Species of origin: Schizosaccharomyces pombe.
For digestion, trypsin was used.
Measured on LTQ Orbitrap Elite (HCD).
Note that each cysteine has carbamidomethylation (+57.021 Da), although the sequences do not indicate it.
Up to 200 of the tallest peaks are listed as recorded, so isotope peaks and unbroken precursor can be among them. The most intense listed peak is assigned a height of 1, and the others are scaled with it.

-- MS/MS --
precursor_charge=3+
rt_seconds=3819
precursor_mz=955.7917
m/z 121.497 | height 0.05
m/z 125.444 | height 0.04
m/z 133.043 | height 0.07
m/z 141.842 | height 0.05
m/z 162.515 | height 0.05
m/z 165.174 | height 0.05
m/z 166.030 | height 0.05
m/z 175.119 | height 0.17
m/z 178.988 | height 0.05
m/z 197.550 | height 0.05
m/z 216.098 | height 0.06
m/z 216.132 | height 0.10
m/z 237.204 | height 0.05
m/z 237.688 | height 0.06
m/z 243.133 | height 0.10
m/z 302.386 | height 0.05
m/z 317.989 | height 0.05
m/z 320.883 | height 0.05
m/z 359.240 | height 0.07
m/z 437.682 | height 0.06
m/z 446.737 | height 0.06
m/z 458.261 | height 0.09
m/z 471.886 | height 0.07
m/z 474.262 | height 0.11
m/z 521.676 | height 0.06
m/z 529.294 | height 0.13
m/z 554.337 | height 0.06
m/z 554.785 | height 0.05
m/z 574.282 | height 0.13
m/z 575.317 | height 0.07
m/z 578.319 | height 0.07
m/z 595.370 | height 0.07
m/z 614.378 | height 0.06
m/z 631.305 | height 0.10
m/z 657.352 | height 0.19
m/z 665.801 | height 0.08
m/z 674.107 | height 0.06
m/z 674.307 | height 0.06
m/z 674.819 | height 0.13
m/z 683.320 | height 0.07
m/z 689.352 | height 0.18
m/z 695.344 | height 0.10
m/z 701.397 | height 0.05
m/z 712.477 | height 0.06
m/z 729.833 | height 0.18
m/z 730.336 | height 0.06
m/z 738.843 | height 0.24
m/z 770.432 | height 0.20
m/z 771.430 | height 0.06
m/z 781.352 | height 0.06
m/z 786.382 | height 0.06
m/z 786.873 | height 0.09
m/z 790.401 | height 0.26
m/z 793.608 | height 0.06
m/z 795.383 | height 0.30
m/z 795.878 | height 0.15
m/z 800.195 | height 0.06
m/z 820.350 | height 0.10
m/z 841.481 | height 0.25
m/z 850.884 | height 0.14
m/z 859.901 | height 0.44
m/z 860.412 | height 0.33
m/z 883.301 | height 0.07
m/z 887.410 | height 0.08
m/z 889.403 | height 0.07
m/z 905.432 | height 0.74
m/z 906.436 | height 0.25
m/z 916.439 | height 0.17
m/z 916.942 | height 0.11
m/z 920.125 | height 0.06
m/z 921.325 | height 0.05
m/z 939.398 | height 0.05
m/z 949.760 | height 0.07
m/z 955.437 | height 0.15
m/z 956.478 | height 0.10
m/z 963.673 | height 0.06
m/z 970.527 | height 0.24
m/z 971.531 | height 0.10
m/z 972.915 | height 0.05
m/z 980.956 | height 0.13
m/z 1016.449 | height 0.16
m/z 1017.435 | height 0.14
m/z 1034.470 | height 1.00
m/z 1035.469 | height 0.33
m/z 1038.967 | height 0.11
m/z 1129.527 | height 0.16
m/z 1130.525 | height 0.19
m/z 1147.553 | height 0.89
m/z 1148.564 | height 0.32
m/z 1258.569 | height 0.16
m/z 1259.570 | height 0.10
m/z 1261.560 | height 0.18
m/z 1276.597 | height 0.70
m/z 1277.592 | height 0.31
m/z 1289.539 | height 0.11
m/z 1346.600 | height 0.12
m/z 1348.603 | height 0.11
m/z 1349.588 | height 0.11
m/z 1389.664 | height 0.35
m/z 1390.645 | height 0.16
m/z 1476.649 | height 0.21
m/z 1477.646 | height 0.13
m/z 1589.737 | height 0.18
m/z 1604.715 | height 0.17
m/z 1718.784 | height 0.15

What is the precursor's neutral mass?
2864.353 Da = 3 × (m/z − 1.00728).

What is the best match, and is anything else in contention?
SKIEAQLAECMSQLELEDTNTDALR (confidence 99%)

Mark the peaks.
* 175.119 = y1
* 359.240 = y3
* 474.262 = y4
* 575.317 = y5
* 689.352 = y6
* 790.401 = y7
* 905.432 = y8
* 1034.470 = y9
* 1147.553 = y10
* 574.282 = y10^2
* 1276.597 = y11
* 1389.664 = y12
* 695.344 = y12^2
* 216.132 = b2
* 458.261 = b4
* 529.294 = b5
* 657.352 = b6
* 770.432 = b7
* 841.481 = b8
* 970.527 = b9
* 1261.560 = b11
* 631.305 = b11^2
* 1348.603 = b12
* 674.819 = b12^2
* 1476.649 = b13
* 738.843 = b13^2
* 1589.737 = b14
* 795.383 = b14^2
* 1718.784 = b15
* 859.901 = b15^2
* 916.439 = b16^2
* 980.956 = b17^2
* 887.410 = y8-H2O
* 1016.449 = y9-H2O
* 1017.435 = y9-NH3
* 1129.527 = y10-H2O
* 1130.525 = y10-NH3
* 1258.569 = y11-H2O
* 665.801 = b12-H2O^2
* 729.833 = b13-H2O^2
* 786.382 = b14-H2O^2
* 786.873 = b14-NH3^2
* 850.884 = b15-H2O^2
* 216.098 = internal SQ
* 243.133 = internal IE
* 133.043 = imm C(cam)
* 730.336 = b13-H2O^2 isotope
* 771.430 = b7 isotope
* 795.878 = b14^2 isotope
* 906.436 = y8 isotope
* 916.942 = b16^2 isotope
* 971.531 = b9 isotope
* 1035.469 = y9 isotope
* 1148.564 = y10 isotope
* 1259.570 = y11-H2O isotope
* 1277.592 = y11 isotope
* 1477.646 = b13 isotope

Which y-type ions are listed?
y1, y3, y4, y5, y6, y7, y8, y9, y10, y11 and y12.

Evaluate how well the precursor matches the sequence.
The mass error is 0.0 ppm, as the calculated m/z is 955.7917.

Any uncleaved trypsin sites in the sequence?
Yes, 1; the enzyme did not cut after K2.